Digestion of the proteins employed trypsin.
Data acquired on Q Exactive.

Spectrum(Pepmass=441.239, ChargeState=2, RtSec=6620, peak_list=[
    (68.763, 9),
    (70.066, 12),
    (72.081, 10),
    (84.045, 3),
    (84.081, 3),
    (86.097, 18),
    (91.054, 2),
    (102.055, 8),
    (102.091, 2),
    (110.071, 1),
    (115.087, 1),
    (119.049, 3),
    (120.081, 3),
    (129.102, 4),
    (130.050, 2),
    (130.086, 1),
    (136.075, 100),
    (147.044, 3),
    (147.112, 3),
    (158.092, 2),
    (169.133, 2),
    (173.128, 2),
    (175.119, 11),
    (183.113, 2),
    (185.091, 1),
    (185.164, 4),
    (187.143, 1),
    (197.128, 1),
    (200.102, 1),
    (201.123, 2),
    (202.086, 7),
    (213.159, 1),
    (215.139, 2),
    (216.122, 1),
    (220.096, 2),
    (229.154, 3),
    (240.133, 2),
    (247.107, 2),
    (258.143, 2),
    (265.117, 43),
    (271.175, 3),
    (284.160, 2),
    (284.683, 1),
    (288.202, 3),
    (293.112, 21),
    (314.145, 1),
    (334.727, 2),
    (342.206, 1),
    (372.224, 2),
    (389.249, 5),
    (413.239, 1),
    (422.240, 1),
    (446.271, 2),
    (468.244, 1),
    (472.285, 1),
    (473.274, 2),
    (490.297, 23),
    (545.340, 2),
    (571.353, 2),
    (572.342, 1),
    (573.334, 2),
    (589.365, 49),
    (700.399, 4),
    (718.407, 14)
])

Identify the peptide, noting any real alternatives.
YEVTTLR (confidence 0.99)

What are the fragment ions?
y1 = 175.12; y2 = 288.20; y3 = 389.25; y4 = 490.30; y5 = 589.37; y6 = 718.41; b2 = 293.11; y1-NH3 = 158.09; y2-NH3 = 271.18; y3-NH3 = 372.22; y4-H2O = 472.29; y4-NH3 = 473.27; y5-H2O = 571.35; y5-NH3 = 572.34; y6-H2O = 700.40; a2 = 265.12; int(VT-CO) = 173.13; int(VT-H2O) = 183.11; int(TL-CO) = 187.14; int(TL-H2O) = 197.13; int(VT) = 201.12; int(TL) = 215.14; V immonium = 72.08; E-H2O immonium = 84.05; L/I immonium = 86.10; E immonium = 102.06; Y immonium = 136.08

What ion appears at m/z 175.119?
m/z 175.119 corresponds to y1, i.e. the last residue (R), charge 1+.

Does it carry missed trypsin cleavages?
Count: 0.

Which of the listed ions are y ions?
y1, y2, y3, y4, y5 and y6.